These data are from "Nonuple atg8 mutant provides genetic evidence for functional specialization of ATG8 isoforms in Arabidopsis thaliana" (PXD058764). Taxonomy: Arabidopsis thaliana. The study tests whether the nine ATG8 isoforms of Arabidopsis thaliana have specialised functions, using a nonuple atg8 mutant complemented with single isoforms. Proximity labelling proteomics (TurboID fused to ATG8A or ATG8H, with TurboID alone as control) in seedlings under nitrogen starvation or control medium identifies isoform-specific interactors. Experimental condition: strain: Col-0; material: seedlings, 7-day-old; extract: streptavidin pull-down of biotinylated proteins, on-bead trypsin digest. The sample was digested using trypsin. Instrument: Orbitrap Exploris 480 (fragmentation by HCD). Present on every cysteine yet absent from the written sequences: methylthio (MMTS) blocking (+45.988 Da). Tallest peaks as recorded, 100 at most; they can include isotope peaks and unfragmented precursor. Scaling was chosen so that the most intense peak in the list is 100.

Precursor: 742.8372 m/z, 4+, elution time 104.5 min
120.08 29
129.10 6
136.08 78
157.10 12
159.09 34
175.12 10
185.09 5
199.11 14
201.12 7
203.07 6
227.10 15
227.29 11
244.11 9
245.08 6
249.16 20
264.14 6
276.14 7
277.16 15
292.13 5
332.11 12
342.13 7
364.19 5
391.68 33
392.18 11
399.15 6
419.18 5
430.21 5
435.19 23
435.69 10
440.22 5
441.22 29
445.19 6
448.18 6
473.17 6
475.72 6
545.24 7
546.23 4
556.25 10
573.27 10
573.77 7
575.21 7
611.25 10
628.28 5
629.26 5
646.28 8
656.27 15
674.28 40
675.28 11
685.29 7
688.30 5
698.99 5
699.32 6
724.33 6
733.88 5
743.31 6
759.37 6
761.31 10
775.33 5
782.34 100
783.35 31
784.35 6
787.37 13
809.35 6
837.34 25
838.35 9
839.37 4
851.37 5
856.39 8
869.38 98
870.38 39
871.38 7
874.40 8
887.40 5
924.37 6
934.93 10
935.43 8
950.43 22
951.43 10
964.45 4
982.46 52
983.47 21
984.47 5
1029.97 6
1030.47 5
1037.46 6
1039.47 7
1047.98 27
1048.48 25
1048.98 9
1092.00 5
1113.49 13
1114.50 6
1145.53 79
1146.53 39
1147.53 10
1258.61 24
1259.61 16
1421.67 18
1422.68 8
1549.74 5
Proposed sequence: VGWSDEISPEN[Deamidated]GFQYIYLSPEDHER, probability 98%
Modifications: deamidation on N11 | Calculated mass: 2967.3199 Da | Mass error: -0.1 ppm | Matched intensity: 85% | Cleavages seen: 18 of 24 | Precursor neutral mass: 2967.320 Da | Order not fixed by the main ion series: V1-G2, W3-S4, P9-E10, N11-F13, H23-E24
Ion assignments: y1 = 175.12; y3 = 441.22; y4 = 556.25; y5 = 685.29; y6 = 782.34; y6^2 = 391.68; y7 = 869.38; y7^2 = 435.19; y8 = 982.46; y9 = 1145.53; y9^2 = 573.27; y10 = 1258.61; y11 = 1421.67; y12 = 1549.74; y15^2 = 934.93; y17^2 = 1047.98; y17^3 = 698.99; b2 = 157.10; b4 = 430.21; b5 = 545.24; b6 = 674.28; b7 = 787.37; b8 = 874.40; y7-H2O = 851.37; y8-H2O = 964.45; y17-NH3^2 = 1039.47; b6-H2O = 656.27; b8-H2O = 856.39; a2 = 129.10; a6 = 646.28; a7 = 759.37; int(SP) = 185.09; int(PE-CO) = 199.11; int(IS) = 201.12; int(SD) = 203.07; int(PE) = 227.10; int(GW) = 244.11; int(DE) = 245.08; int(YI-CO) = 249.16; int(QY-CO) = 264.14; int(FQ) = 276.14; int(YI) = 277.16; int(QY) = 292.13; int(SDE) = 332.11; int(PEN[Deamidated]) = 342.13; int(YLS) = 364.19; int(PEN[Deamidated]G) = 399.15; int(YIY) = 440.22; int(SDEI) = 445.19; int(N[Deamidated]GFQ) = 448.18; imm(F) = 120.08; imm(Y) = 136.08; imm(W) = 159.09; y6^2 M+1 = 392.18; y7^2 M+1 = 435.69; y9^2 M+1 = 573.77; b6 M+1 = 675.28; y17^3 M+1 = 699.32; y6 M+1 = 783.35; y6 M+2 = 784.35; y7 M+1 = 870.38; y7 M+2 = 871.38; y15^2 M+1 = 935.43; y8 M+1 = 983.47; y8 M+2 = 984.47; y17^2 M+1 = 1048.48; y17^2 M+2 = 1048.98; y9 M+1 = 1146.53; y9 M+2 = 1147.53; y10 M+1 = 1259.61; y11 M+1 = 1422.68